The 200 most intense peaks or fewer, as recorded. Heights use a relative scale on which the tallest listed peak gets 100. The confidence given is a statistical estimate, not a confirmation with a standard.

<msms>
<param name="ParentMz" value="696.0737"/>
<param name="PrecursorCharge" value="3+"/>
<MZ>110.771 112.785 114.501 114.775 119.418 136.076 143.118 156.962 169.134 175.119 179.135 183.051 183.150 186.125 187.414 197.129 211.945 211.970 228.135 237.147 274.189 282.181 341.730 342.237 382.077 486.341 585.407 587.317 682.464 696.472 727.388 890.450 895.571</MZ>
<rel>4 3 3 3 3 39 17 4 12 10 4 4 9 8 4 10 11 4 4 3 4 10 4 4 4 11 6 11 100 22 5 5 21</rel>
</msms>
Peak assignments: y1 +R (175.119); y2 +V (274.189); y4 +VI (486.341); y5 +V (585.407); y6 +P (682.464); y6++ (341.730); y8 +NV (895.571); a2 (143.118); internal-VP-CO (169.134); internal-VP (197.129); internal-LN (228.135); internal-PLA (282.181); internal-PLAYAA (587.317); imm. Y (136.076)
Peptide call: GIPLAYAAASYLNVPVVIVR, probability 90%
Calculated monoisotopic mass: 2085.1986 Da; Precursor mass error: +0.3 ppm; Cleavages seen: 6 of 19; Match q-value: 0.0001; From protein: Purine biosynthesis transcriptional repressor PurR (purR, P37551); Position in protein: 141-160; Species: Bacillus subtilis; Residues the ladder does not order: G1-L12, N13-V14, V17-I18

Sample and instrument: Sample origin: Bacillus subtilis subsp. subtilis str. 168. Experimental condition: strain: 168. Proteolytic enzyme: trypsin. The instrument was Q Exactive.